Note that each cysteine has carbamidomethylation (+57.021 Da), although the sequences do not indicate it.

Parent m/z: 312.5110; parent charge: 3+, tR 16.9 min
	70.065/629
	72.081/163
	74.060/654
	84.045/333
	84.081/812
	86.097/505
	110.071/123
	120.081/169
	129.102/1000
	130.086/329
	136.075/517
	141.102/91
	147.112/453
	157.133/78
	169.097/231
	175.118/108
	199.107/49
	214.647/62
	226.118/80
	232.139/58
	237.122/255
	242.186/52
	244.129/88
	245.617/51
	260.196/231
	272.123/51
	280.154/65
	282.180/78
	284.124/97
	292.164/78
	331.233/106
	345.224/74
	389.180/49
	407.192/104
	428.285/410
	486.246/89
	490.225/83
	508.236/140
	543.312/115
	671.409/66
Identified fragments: 70.065 imm. P, 74.060 y1++, 84.081 imm. K-NH3, 86.097 imm. L/I, 129.102 y1-H2O, 130.086 y1-NH3, 136.075 imm. Y, 141.102 PA-CO internal, 147.112 y1, 169.097 PA internal, 214.647 y4++, 237.122 a2, 242.186 y2-H2O, 244.129 KD internal, 245.617 b4-H2O++, 260.196 y2, 282.180 PAL internal, 284.124 DPA internal, 292.164 YK internal, 331.233 y3, 407.192 YKD internal, 428.285 y4, 490.225 b4-H2O, 508.236 b4, 543.312 y5, 671.409 y6
Peptide call: TYKDPALK, almost certain, 99%
Modifications: none
Theoretical neutral mass: 934.5124 Da
Error: -1.3 ppm
Bonds covered: 6 of 7
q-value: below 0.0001
Protein: Synembryn-A (MEDL_45768, A0A8S3TNJ0)

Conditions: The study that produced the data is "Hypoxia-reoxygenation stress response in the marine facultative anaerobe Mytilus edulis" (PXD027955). The biological source of the sample is Mytilus edulis. Sample conditions: material: digestive gland mitochondria; extract: phosphoprotein enrichment; treatment: normoxic control. The proteins had been digested by trypsin. Source instrument: Q Exactive.